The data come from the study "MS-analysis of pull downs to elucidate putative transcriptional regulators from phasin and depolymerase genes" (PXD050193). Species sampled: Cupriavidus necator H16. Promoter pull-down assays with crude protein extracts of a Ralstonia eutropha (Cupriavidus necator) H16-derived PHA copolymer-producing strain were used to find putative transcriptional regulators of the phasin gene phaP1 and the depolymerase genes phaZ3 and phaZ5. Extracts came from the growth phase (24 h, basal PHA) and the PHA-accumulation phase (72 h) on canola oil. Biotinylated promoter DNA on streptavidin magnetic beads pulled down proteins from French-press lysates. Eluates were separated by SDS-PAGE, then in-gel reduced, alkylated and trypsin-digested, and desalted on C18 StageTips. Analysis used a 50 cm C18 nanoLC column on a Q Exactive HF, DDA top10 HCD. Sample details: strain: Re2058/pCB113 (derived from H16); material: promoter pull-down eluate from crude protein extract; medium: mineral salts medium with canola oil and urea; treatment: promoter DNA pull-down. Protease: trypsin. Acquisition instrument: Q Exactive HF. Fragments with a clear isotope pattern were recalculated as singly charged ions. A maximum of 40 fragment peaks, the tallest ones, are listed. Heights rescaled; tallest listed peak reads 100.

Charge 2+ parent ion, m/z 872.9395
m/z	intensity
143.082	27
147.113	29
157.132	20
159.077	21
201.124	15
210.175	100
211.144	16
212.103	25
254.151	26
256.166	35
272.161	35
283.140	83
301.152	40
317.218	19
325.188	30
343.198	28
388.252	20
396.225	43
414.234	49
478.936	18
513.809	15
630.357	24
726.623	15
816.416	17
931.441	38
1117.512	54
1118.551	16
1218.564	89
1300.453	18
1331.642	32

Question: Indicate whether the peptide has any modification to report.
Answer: Yes, the peptide has deamidation on N10.

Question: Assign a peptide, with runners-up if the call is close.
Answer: AAISALTGEN(+0.98)ADQNAGIK - 98%

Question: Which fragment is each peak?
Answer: y1 (147.113), y3 (317.218), y4 (388.252), y6 (630.357), y8 (816.416), y9 (931.441), y11 (1117.512), y12 (1218.564), y13 (1331.642), b2 (143.082), b3 (256.166), b4 (343.198), b5 (414.234), b4-H2O (325.188), b5-H2O (396.225), int(SA) (159.077), int(IS) (201.124), int(AIS-H2O) (254.151), int(AIS) (272.161)

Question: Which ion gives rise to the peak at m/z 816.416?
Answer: The peak at m/z 816.416 belongs to y8, i.e. the last 8 residues (ADQNAGIK), charge 1+.

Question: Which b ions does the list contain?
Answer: b2, b3, b4 and b5.

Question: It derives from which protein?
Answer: Chaperonin GroEL (groEL, Q0KDR7), residues 424 to 441.

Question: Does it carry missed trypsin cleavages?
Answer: No site was missed.